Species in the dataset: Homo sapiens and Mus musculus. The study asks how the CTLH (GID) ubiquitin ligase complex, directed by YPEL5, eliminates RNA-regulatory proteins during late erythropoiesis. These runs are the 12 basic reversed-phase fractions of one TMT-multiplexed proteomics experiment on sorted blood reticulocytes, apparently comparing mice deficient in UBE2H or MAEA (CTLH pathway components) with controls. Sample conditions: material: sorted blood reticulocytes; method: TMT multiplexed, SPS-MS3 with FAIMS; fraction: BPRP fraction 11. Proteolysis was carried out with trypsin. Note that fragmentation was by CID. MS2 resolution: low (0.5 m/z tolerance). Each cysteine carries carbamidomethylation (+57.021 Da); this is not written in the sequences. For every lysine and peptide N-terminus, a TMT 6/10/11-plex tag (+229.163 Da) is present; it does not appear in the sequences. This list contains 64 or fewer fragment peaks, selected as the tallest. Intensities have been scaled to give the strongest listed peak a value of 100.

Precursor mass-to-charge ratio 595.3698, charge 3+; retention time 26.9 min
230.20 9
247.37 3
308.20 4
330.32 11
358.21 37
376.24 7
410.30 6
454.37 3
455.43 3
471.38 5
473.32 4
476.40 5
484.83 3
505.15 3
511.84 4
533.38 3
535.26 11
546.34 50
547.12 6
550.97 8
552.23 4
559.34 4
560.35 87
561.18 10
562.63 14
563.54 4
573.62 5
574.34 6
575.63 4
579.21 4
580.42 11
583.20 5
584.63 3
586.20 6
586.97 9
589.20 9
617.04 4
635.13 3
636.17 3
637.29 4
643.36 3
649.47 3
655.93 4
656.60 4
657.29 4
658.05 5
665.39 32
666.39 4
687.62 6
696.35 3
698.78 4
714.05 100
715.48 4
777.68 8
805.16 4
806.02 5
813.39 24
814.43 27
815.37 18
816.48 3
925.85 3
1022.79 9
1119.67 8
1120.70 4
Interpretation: QPPIPPPKPAQR [99%]
PTMs: only the fixed ones
Monoisotopic mass: 1783.0874 Da
Mass error: +0.1 ppm
Bonds covered: 5 of 11
Protein match: Phosphatase and actin regulator 4 (Phactr4, Q501J7)
Species: Mus musculus
Fragment assignments: 330.32 -> a1; 358.21 -> b1; 471.38 -> y4; 511.84 -> y7(2+); 535.26 -> b3-NH3; 552.23 -> b3; 560.35 -> y8(2+); 617.04 -> y9(2+); 665.39 -> b4 or y10(2+); 714.05 -> y11(2+); 1022.79 -> y7; 1119.67 -> y8; 1120.70 -> y8+i